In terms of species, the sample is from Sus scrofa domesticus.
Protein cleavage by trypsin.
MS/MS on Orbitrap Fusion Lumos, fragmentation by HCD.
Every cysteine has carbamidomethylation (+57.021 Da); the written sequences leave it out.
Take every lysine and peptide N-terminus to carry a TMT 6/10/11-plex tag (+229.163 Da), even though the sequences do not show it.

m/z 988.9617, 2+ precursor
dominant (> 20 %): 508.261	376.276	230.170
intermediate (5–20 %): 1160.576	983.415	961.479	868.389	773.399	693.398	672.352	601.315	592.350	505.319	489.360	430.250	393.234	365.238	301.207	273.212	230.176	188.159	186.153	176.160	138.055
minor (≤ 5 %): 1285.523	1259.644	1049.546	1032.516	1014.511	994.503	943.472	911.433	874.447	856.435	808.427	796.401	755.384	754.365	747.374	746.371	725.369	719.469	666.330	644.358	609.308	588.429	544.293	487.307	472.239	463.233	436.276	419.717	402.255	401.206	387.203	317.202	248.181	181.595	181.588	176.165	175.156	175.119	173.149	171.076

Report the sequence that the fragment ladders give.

Since the precursor at m/z 988.9617 has charge 2+, its neutral mass is 1975.909 Da.

Take water plus a proton (19.018) as the start and read the y series from the C-terminus:
y1 376.276: +357.258 = K(+229.16)
y2 505.319: +129.043 = E
y3 592.350: +87.031 = S
y4 693.398: +101.048 = T
y5 808.427: +115.029 = D
y6 994.503: +186.076 = W
How far from the last y ion to MH+? 982.41 = a stretch that the mass alone does not identify

b-ion series, N-terminus onward, starting at 1.007 (a proton):
b1 393.234: +392.227 = Y with the terminal +229.16
b2 508.261: +115.027 = D
b3 609.308: +101.047 = T
b4 666.330: +57.022 = G
b6 868.389: +202.059 = a gap, perhaps A + M, or D + S
b7 983.415: +115.026 = D

Result: YDTG[gap 202.059]DWDTSEK, incomplete where a mass is shown.

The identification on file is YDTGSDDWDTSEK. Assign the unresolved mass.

SD weighs 202.059, for the gap of 202.059.
Its calculated mass is 1975.905 Da, and the precursor gives 1975.909.

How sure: near certain
Peaks accounted for:
230.170  intact tag
365.238  a(1)
376.276  y(1)
393.234  b(1)
487.307  y(2)-H2O
505.319  y(2)
508.261  b(2)
592.350  y(3)
609.308  b(3)
666.330  b(4)
693.398  y(4)
808.427  y(5)
868.389  b(6)
983.415  b(7)
994.503  y(6)